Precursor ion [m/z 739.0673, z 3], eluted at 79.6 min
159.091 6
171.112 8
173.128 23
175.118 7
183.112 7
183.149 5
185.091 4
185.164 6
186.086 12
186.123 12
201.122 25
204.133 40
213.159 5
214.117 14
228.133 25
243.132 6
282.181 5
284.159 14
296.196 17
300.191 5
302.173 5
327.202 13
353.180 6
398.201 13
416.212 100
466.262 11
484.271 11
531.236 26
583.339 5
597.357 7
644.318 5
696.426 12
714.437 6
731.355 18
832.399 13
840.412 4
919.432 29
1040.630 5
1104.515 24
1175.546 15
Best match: LSLTSIVLNVAGQSTSLDPDGK
Confidence: very high, 99%
Formula: C95H163N25O35
Precursor error: +2.6 ppm
Intensity explained: 87%
Bond coverage: 11 of 21
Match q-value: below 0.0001
Species: Phaeodactylum tricornutum
Order not fixed by the main ion series: L1-S2, L3-V7, L8-V10, G12-Q13, P19-D20, G21-K22
Fragment assignments:
159.091 6 n/a
171.112 8 internal-VA
173.128 23 a2
175.118 7 n/a
183.112 7 b2-18
183.149 5 n/a
185.091 4 n/a
185.164 6 internal-IV-28
186.086 12 internal-GQ
186.123 12 y2-18
201.122 25 b2
204.133 40 y2
213.159 5 internal-IV
214.117 14 internal-NV
228.133 25 internal-LN
243.132 6 n/a
282.181 5 internal-SIV-18
284.159 14 n/a
296.196 17 b3-18
300.191 5 internal-SIV
302.173 5 n/a
327.202 13 internal-VLN
353.180 6 n/a
398.201 13 y4-18
416.212 100 y4
466.262 11 n/a
484.271 11 b5-18
531.236 26 y5
583.339 5 n/a
597.357 7 b6-18
644.318 5 y6
696.426 12 b7-18
714.437 6 b7
731.355 18 y7
832.399 13 y8
840.412 4 n/a
919.432 29 y9
1040.630 5 b10
1104.515 24 y11
1175.546 15 y12

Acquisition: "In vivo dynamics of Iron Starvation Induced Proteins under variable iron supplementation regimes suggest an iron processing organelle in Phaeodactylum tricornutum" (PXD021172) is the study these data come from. Sample from Phaeodactylum tricornutum. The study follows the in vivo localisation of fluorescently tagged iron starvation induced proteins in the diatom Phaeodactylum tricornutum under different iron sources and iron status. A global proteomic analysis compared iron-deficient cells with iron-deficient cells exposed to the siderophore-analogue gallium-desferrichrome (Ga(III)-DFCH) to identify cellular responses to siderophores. Recorded for this sample: material: cells. enzyme=trypsin. The mass spectrometer was Q Exactive Plus.